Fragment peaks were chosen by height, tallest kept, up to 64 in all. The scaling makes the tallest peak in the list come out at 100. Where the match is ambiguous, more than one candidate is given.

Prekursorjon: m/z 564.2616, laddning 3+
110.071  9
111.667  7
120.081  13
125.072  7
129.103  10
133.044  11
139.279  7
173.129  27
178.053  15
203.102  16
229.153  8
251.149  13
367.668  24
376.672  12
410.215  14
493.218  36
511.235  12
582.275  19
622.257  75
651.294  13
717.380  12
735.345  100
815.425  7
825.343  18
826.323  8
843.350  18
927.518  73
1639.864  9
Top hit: HIEMAC(cam)TLLETC(cam)GR (0.99)
Mods: carbamidomethylation on C6 and carbamidomethylation on C12
Formula: C68H115N21O23S3
Monoisotopic mass: 1689.7637 Da
Precursor error: -0.4 ppm
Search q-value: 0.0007
Protein: Regulator of nonsense transcripts 2 (UPF2, Q9HAU5)
Stretches of unproven order: H1-I2, E3-M4, C6-T7, T11-R14
Explained peaks: 110.071 imm H | 133.044 imm C(cam) | 251.149 b2 | 493.218 y4 | 511.235 b4 | 582.275 b5 | 622.257 y5 | 735.345 y6 | 825.343 b7-H2O | 843.350 b7

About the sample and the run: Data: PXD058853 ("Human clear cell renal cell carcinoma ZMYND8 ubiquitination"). The biological source of the sample is Homo sapiens. The sample: strain: HEK293T; material: cell lysate immunoprecipitate; genotype: overexpression of tagged ZMYND8, ubiquitin and SPOP. The sample was digested using trypsin. The instrument was LTQ Orbitrap Elite. Charge deconvolution was applied to those fragments whose charge was readable.